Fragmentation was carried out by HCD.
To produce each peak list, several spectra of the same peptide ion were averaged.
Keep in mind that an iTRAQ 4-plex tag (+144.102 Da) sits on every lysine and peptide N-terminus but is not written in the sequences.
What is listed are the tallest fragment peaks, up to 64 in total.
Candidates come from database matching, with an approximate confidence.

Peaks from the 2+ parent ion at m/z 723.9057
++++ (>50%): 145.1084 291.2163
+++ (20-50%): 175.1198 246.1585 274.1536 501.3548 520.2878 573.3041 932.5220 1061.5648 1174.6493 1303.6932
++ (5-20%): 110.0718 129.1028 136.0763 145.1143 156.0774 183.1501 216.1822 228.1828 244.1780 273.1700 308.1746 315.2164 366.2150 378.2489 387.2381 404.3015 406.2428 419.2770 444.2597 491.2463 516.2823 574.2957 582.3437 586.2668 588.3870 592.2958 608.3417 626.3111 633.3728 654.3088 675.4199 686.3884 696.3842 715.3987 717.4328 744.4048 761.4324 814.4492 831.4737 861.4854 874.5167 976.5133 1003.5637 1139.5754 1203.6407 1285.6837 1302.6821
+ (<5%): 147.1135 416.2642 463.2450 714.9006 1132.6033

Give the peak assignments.
291.2163 y1 +K; 406.2428 y2 +D; 520.2878 y3 +N; 633.3728 y4 +I; 761.4324 y5 +Q; 874.5167 y6 +I; 1003.5637 y7 +E; 1132.6033 y8 +E; 1203.6407 y9 +A; 244.1780 b1 +V; 315.2164 b2 +A; 444.2597 b3 +E; 573.3041 b4 +E; 686.3884 b5 +I; 814.4492 b6 +Q; 744.4048 y5-NH3; 1139.5754 b9-NH3; 216.1822 a1; 416.2642 a3; 714.9006 prec-H2O²⁺; 715.3987 prec-NH3²⁺; 145.1084 tag ion

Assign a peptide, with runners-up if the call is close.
{"VAEEIQINDK": "99%"}

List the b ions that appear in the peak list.
b1, b2, b3, b4, b5 and b6.